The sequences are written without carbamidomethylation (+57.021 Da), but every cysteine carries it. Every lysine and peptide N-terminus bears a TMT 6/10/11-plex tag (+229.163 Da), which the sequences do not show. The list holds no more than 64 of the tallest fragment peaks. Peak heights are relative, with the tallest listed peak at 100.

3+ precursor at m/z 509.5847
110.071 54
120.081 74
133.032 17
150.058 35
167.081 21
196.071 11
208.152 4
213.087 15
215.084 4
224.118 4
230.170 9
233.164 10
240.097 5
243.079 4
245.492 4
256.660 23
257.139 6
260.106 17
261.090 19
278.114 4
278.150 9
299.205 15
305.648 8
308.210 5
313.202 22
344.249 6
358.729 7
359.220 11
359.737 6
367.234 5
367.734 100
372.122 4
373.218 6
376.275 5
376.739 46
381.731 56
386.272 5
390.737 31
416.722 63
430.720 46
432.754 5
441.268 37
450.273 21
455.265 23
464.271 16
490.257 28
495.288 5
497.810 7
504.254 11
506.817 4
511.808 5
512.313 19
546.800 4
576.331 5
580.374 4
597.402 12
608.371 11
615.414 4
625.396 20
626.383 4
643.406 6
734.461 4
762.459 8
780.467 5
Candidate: RGS(ph)LHFIEQM (prob. 99%)
PTMs: phosphorylation on S3 | Elemental formula: C61[13C]4H105N17[15N]O20PS | Theoretical neutral mass: 1525.7315 Da | Error: +0.5 ppm | Intensity explained: 43% | Protein match: Adhesion G-protein coupled receptor G2 (ADGRG2, Q8IZP9) | Protein positions: 1008-1017 | Taxon: Homo sapiens | Neutral mass: 1525.732 Da | Residues the ladder does not order: G2-S3, L4-H5, I7-E8
Explained peaks: 110.07 is H immonium, 120.08 is F immonium, 150.06 is y1, 230.17 is tag ion, 256.66 is b3-H3PO4++, 260.11 is y2-H2O, 261.09 is y2-NH3, 278.11 is y2, 305.65 is b3++, 313.20 is b4-H3PO4++, 381.73 is b5-H3PO4++, 386.27 is b1, 430.72 is b5++, 455.27 is b6-H3PO4++, 504.25 is b6++, 511.81 is b7-H3PO4++, 512.31 is b3-H3PO4, 576.33 is b8-H3PO4++, 625.40 is b4-H3PO4, 762.46 is b5-H3PO4

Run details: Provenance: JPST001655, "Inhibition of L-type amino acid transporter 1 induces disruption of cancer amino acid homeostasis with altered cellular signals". Species: Homo sapiens. Recorded for this sample: material: biliary tract cancer cells; strain: KKU-100; time: 30 min; extract: Fe(III)-IMAC phosphopeptide enrichment. The protease here was trypsin. Measured on Q Exactive.